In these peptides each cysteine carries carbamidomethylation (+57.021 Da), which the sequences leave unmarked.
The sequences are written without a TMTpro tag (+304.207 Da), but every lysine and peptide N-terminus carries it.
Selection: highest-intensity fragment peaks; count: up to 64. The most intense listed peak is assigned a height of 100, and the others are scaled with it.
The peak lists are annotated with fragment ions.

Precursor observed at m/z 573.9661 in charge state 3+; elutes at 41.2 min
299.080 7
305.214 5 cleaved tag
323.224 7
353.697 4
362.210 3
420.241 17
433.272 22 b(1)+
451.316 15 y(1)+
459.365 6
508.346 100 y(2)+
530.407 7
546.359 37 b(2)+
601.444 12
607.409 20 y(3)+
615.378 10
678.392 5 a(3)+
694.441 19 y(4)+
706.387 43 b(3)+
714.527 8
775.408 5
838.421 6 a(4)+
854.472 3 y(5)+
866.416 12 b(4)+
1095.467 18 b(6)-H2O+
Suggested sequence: QLCCCSVGK [99%]
Mods: only the fixed ones; Molecular formula: C58[13C]14H124N16[15N]4O21S3; Matched intensity: 78%; Bond coverage: 8 of 8; Neutral mass: 1718.876 Da

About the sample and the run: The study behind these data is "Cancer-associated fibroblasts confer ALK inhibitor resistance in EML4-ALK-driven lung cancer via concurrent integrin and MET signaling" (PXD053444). The sample originates from Homo sapiens. Protein cleavage by trypsin. The experiment used Q Exactive as its mass spectrometer.